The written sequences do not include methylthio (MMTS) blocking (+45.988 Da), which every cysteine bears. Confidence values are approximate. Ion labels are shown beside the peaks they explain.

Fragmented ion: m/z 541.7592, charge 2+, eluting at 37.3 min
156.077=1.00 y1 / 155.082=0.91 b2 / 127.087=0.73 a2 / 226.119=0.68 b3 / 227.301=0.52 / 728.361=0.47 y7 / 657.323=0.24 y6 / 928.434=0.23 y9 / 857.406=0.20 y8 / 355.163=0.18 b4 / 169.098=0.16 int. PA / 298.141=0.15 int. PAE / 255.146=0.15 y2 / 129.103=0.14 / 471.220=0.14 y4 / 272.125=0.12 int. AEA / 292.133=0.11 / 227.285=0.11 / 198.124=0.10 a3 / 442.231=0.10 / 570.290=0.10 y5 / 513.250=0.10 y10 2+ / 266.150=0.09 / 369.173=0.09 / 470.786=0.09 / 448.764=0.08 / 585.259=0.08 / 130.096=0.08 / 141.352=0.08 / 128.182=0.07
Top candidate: GPAEASVDTVH, firm
Modifications: none
Calculated monoisotopic mass: 1081.5040 Da
Matched intensity: 78%
Cleavages seen: 9 of 10
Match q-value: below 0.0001
Protein match: Phragmoplastin DRP1A (DRP1A, P42697)
Organism: Arabidopsis thaliana

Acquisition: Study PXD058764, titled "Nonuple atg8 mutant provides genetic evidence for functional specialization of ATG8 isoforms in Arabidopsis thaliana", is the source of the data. Origin (species): Arabidopsis thaliana. The enzyme used for digestion was trypsin. Instrument = Orbitrap Exploris 480; fragmentation = HCD.